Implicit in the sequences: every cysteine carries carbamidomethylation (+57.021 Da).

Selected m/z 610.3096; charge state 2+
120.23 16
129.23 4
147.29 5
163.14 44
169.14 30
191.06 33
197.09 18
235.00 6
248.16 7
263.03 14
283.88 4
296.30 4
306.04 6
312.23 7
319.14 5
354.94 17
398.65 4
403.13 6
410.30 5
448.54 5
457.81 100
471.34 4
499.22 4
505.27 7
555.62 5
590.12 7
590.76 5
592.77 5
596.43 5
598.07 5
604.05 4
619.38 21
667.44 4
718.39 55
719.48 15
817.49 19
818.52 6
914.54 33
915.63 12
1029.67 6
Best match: [Carbamyl]-FDPVVNWATK, probability 85%; alternatively none of these, probability 15%
PTMs: carbamylation on the N-terminus
Molecular formula: C57H82N14O16
Calculated monoisotopic mass: 1218.6033 Da
Precursor neutral mass: 1218.605 Da
Residues the ladder does not order: none
Labelled peaks: {"F immonium": 120.23, "y1-18": 129.23, "y1": 147.29, "a1": 163.14, "b1": 191.06, "y2": 248.16, "b2": 306.04, "y3": 319.14, "b3": 403.13, "y8(2+)": 457.81, "y4": 505.27, "y5": 619.38, "y6": 718.39, "y6 isotope": 719.48, "y7": 817.49, "y7 isotope": 818.52, "y8": 914.54, "y8 isotope": 915.63, "y9": 1029.67}

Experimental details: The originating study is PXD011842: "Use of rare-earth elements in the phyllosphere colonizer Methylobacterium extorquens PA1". Sample source (organism): Methylorubrum extorquens PA1. Sample details: strain: PA1; material: bacterial cells; setting: in planta (Arabidopsis thaliana phyllosphere). The proteins were cleaved with trypsin. These are HCD spectra acquired on Orbitrap Fusion. Fragment tolerance: 0.5 m/z.